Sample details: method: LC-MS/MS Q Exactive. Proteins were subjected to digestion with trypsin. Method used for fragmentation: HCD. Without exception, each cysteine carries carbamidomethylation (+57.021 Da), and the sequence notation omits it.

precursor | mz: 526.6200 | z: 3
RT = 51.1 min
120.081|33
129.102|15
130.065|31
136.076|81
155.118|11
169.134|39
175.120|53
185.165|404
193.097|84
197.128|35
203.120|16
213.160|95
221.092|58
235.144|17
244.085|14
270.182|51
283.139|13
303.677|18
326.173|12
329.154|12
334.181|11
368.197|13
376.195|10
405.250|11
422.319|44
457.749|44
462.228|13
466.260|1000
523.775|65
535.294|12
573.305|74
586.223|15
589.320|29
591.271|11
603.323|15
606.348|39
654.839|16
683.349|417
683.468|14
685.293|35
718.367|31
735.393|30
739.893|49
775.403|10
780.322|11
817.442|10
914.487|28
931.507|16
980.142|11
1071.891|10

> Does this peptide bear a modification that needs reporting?
No, none.

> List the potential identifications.
VLGYVDPVEAGRFR
ID confidence: 99%

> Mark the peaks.
120.081 (immonium F); 136.076 (immonium Y); 169.134 (int. PV-28); 175.120 (y1); 185.165 (a2); 193.097 (int. GY-28); 197.128 (int. PV); 213.160 (b2); 221.092 (int. GY); 270.182 (b3); 303.677 (y5^2+); 326.173 (int. PVE); 368.197 (y6^2+); 457.749 (y8-17^2+); 466.260 (y8^2+); 523.775 (y9^2+); 573.305 (y10^2+); 589.320 (y5-17); 606.348 (y5); 654.839 (y11^2+); 683.349 (y12^2+); 718.367 (y6-17); 735.393 (y6); 739.893 (y13^2+); 817.442 (y7-17); 914.487 (y8-17); 931.507 (y8)

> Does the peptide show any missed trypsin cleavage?
Yes, 1; the enzyme did not cut after R12.

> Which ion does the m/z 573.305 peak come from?
mz=573.305; ion=y10^2+; description=the last 10 residues (VDPVEAGRFR), charge 2+